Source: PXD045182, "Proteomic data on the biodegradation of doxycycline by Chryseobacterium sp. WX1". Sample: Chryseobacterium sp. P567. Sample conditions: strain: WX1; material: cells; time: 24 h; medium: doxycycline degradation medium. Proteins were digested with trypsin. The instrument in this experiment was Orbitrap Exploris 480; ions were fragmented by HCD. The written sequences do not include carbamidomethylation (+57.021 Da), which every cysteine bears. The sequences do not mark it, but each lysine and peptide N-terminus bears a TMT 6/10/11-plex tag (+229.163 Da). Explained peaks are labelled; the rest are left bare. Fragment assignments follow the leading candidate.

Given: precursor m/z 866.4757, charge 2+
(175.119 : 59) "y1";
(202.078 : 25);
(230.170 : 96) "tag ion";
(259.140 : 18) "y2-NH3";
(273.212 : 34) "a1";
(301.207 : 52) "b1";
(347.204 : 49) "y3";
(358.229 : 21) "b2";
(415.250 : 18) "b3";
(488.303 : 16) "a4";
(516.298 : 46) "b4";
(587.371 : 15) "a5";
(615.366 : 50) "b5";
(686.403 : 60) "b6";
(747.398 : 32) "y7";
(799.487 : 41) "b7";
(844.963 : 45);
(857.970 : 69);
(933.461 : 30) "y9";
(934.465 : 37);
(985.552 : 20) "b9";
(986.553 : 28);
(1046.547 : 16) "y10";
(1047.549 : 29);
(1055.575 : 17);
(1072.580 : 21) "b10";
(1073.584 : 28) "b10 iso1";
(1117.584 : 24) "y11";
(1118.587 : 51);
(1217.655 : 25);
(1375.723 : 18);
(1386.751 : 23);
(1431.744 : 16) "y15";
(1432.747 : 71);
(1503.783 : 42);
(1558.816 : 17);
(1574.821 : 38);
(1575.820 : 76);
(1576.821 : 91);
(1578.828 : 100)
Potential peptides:
- AGGTVALGESIAEATR - 99%
Modified residues: only the fixed ones; Elemental formula: C70[13C]4H127N20[15N]O26; Matched intensity: 49%; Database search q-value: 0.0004; Protein match: Phosphoglycerate kinase (pgk, A0AAD0YX95); Order not fixed by the main ion series: G8-E9, I11-E13, A14-T15